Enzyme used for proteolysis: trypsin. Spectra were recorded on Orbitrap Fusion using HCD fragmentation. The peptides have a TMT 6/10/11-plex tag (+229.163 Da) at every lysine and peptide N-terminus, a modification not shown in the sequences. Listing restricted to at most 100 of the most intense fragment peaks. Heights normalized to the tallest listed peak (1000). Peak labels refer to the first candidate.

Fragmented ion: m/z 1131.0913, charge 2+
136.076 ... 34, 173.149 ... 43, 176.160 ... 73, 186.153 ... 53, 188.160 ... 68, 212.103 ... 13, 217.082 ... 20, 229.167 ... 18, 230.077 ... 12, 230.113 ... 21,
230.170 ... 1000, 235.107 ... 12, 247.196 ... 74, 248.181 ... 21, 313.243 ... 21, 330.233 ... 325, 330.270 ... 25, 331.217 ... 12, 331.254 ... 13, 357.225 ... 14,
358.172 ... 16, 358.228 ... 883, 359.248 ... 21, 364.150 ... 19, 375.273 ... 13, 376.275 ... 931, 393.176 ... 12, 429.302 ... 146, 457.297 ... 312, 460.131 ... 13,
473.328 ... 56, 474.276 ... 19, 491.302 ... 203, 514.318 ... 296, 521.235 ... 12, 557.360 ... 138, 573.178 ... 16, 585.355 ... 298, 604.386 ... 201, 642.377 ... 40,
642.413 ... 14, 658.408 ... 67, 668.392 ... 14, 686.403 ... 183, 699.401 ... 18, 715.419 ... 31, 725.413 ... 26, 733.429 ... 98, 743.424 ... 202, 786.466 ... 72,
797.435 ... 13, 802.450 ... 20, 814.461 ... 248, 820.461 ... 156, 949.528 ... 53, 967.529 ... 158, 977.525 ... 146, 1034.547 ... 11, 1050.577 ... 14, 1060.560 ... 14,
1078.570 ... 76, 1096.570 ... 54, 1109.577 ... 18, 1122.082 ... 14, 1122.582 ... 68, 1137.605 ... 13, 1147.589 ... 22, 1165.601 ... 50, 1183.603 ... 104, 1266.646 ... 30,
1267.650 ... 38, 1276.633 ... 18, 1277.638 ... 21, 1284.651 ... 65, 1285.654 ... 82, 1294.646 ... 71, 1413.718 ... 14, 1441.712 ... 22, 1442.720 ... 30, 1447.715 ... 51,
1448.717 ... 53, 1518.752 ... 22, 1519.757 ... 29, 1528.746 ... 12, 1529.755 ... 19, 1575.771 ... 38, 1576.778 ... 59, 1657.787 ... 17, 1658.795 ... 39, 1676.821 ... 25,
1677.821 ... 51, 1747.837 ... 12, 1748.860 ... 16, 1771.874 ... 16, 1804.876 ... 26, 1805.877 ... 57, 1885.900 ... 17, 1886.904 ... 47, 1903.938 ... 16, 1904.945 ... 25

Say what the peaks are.
376.275 -> y(1) +K, 491.302 -> y(2) +D, 604.386 -> y(3) +L, 733.429 -> y(4) +E, 820.461 -> y(5) +S, 967.529 -> y(6) +F, 1096.570 -> y(7) +E, 1183.603 -> y(8) +S, 1284.651 -> y(9) +T, 1447.715 -> y(10) +Y, 1518.752 -> y(11) +A, 1575.771 -> y(12) +G, 1676.821 -> y(13) +T, 1804.876 -> y(15) +GA, 1903.938 -> y(16) +V, 358.228 -> b(1) +Q, 457.297 -> b(2) +V, 514.318 -> b(3) +G, 585.355 -> b(4) +A, 686.403 -> b(5) +T, 743.424 -> b(6) +G, 814.461 -> b(7) +A, 977.525 -> b(8) +Y, 1078.570 -> b(9) +T, 1165.601 -> b(10) +S, 1294.646 -> b(11) +E, 1441.712 -> b(12) +F, 1528.746 -> b(13) +S, 1657.787 -> b(14) +E, 1885.900 -> b(16) +LD, 359.248 -> y(1)-NH3, 474.276 -> y(2)-NH3, 715.419 -> y(4)-H2O, 802.450 -> y(5)-H2O, 1266.646 -> y(9)-H2O, 1658.795 -> y(13)-H2O, 1886.904 -> y(16)-NH3, 668.392 -> b(5)-H2O, 725.413 -> b(6)-H2O, 797.435 -> b(7)-NH3, 1060.560 -> b(9)-H2O, 1147.589 -> b(10)-H2O, 1276.633 -> b(11)-H2O, 330.233 -> a(1), 429.302 -> a(2), 557.360 -> a(4), 658.408 -> a(5), 786.466 -> a(7), 949.528 -> a(8), 1050.577 -> a(9), 1137.605 -> a(10), 1413.718 -> a(12), 1122.082 -> parent-H2O²⁺, 1122.582 -> parent-NH3²⁺, 212.103 -> int. GAT-H2O, 217.082 -> int. SE, 230.113 -> int. GAT, 235.107 -> int. AY, 364.150 -> int. SEF, 393.176 -> int. TGAY, 136.076 -> imm. Y, 230.170 -> cleaved tag, 1267.650 -> y(9)-H2O iso1, 1277.638 -> b(11)-H2O iso1, 1285.654 -> y(9) iso1, 1442.720 -> b(12) iso1, 1448.717 -> y(10) iso1, 1519.757 -> y(11) iso1, 1529.755 -> b(13) iso1, 1576.778 -> y(12) iso1, 1904.945 -> y(16) iso1

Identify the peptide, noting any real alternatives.
  QVGATGAYTSEFSELDK	99%